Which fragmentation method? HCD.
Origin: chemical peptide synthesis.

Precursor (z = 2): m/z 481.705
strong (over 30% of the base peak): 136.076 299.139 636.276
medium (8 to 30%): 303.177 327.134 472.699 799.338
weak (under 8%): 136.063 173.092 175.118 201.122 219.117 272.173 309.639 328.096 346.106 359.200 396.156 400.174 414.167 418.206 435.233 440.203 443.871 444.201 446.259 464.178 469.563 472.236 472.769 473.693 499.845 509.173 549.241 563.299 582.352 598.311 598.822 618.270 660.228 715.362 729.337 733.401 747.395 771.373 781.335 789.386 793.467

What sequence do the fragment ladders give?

Precursor neutral mass is 961.395 Da (m/z 481.705, charge state 2+).

y-ion series, C-terminus onward, starting at 19.018 (water plus a proton):
y1 175.118: +156.100 = R
y2 303.177: +128.059 = Q
y3 418.206: +115.029 = D
y4 549.241: +131.035 = M
y5 636.276: +87.035 = S
y6 799.338: +163.062 = Y
End of the y ladder to MH+: 163.06 = Y

b ladder from the N-terminus, baseline proton = 1.007:
b2 327.134: +326.127 = a mass that would fit Y + Y
b3 414.167: +87.033 = S
b5 660.228: +246.061 = a gap consistent with D + M
Gap from the last b ion to MH+ - H2O: 284.16 = a gap consistent with Q + R

Sequence matched: YYSMDQR (theoretical mass 961.396 Da).

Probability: 99%
Peaks accounted for: 636.28 [y5], 299.14 [a2], 136.08 [imm(Y)], 327.13 [b2], 472.70 [p-H2O^2], 799.34 [y6], 303.18 [y2], 549.24 [y4], 418.21 [y3], 414.17 [b3], 400.17 [y6^2], 618.27 [y5-H2O], 660.23 [b5], 175.12 [y1], 309.64 [y5-H2O^2], 781.34 [y6-H2O], 396.16 [b3-H2O]